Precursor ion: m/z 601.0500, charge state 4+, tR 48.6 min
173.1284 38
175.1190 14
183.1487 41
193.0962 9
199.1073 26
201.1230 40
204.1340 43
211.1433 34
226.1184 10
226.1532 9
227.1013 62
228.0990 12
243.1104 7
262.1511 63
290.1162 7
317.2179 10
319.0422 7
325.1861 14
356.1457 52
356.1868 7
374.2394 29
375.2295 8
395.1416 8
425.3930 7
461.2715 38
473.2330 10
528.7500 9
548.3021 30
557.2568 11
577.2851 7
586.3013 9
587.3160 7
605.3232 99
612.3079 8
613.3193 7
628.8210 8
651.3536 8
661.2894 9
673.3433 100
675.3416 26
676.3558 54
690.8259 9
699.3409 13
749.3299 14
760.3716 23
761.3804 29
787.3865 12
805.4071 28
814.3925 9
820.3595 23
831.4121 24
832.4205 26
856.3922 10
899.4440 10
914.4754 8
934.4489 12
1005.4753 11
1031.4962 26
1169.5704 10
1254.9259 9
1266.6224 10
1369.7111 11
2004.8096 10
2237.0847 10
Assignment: LSPKDSEKEN[Deamidated]QIPEEAGSSGLGK
Confidence in the match: uncertain
Alternatives: LSPKDSEKENQ[Deamidated]IPEEAGSSGLGK [outside chance]; LSPKDSEKENQIPEEAGSSGLGK with an M+1 precursor [outside chance]
Neutral mass: 2400.171 Da
Assignments, taking the likeliest candidate: {"a2": 173.13, "IP-28 internal": 183.15, "PE-28 internal": 199.11, "b2": 201.12, "y2": 204.13, "IP internal": 211.14, "PK internal": 226.15, "PE internal": 227.10, "b5-18^2": 262.15, "y3": 317.22, "PEE internal": 356.15, "y4": 374.24, "y5": 461.27, "y6": 548.30, "PKDSE internal": 557.26, "y7-18": 587.32, "y7": 605.32, "y8": 676.36, "y9-18": 787.39, "y9": 805.41, "y16-17^2": 814.39, "y10": 934.45, "b19-18^2": 1005.48, "y11": 1031.50}

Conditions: Origin (species): Homo sapiens. The peptides result from digestion with trypsin. Fragmentation = HCD.